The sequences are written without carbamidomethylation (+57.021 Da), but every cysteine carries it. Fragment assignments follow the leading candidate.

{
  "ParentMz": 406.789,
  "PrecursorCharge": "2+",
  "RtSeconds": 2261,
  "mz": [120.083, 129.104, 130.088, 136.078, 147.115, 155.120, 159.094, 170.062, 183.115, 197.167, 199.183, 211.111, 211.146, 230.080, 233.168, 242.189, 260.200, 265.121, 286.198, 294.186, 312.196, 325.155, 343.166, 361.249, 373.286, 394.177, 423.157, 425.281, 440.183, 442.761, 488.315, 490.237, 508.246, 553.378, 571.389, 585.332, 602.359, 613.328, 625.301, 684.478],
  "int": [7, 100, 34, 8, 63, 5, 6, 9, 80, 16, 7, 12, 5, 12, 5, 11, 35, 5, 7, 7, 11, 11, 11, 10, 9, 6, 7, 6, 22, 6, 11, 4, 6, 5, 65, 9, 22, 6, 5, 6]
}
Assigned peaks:
129.104 → y1-18
130.088 → y1-17
147.115 → y1
242.189 → b2
260.200 → y2
286.198 → y5^2
294.186 → int. PLT-18
312.196 → int. PLT
361.249 → y3
425.281 → int. IPLT
553.378 → b5
571.389 → y5
684.478 → y6
Possible identities:
1. KIPLTLK, probability 95%
Modifications: none | Molecular formula: C39H73N9O9 | Explained intensity: 53% | Bond coverage: 5 of 6

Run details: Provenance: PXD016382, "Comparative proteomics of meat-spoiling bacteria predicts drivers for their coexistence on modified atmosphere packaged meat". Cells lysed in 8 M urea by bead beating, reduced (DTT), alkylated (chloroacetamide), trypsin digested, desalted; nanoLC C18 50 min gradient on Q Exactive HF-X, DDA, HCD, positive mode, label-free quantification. Sample conditions: material: bacterial cells; medium: meat simulation medium; time: exponential growth phase. enzyme=trypsin. Setup: Q Exactive HF-X, HCD.